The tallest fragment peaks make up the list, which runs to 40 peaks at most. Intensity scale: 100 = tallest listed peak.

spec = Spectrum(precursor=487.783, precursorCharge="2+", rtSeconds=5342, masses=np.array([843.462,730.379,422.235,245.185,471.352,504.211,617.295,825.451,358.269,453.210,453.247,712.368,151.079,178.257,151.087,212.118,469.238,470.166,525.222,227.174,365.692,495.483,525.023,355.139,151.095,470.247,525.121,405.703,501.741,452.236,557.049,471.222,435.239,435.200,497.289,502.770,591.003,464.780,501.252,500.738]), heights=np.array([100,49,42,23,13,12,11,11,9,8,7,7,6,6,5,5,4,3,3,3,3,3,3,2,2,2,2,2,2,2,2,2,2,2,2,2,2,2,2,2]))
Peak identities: 245.185 y2 +LL | 358.269 y3 +L | 471.352 y4 +L | 504.211 b5 | 617.295 b6 +L | 730.379 b7 +L | 843.462 b8 +L | 227.174 y2-H2O | 712.368 b7-H2O | 825.451 b8-H2O
Best candidate: MVDGTLLLL (0.55) or GTMVDLILI (0.25) or VM[Oxidation]DAALLLI (0.10)
The evidence is split between these peptides.

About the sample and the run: The sample material stems from Homo sapiens. Conditions of this sample: material: brain tumor tissue; clinical group: medulloblastoma; extract: HLA class I immunoprecipitation (W6/32). The peptides were analyzed without enzymatic digestion. Setup: Orbitrap Fusion Lumos, CID.